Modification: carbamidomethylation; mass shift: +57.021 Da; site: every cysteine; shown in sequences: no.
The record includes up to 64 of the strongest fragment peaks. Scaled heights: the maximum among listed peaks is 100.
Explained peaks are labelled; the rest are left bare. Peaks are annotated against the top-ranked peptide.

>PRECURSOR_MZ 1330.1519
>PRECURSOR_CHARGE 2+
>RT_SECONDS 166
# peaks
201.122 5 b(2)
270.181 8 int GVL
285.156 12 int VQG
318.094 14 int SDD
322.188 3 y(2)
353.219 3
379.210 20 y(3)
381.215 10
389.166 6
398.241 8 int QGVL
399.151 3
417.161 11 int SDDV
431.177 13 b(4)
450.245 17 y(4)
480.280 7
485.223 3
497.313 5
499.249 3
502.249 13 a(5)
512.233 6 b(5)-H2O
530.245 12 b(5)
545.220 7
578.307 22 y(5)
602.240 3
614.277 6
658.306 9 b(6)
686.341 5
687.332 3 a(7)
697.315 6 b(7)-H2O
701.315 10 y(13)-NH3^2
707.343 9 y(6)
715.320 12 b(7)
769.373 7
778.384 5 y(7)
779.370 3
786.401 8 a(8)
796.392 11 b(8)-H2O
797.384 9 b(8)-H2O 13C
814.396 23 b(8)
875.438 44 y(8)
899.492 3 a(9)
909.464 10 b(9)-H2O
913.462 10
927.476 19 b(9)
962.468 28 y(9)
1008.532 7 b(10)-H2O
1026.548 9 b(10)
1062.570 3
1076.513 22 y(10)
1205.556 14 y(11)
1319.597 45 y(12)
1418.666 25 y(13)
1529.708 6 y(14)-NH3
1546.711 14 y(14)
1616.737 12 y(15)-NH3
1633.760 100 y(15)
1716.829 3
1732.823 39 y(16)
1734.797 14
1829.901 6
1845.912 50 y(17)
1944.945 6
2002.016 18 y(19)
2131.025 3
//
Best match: LSDDVQGVLVSQVNENSPAEQAGFR, confident, 99%
Formula: C112H179N33O42 | Calculated monoisotopic mass: 2658.2885 Da | Intensity explained: 86% | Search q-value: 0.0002 | Order not fixed by the main ion series: L1-S2, F24-R25

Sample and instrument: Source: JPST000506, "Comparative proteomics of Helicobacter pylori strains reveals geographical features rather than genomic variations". Sample details: organism: Helicobacter pylori. Enzyme: trypsin.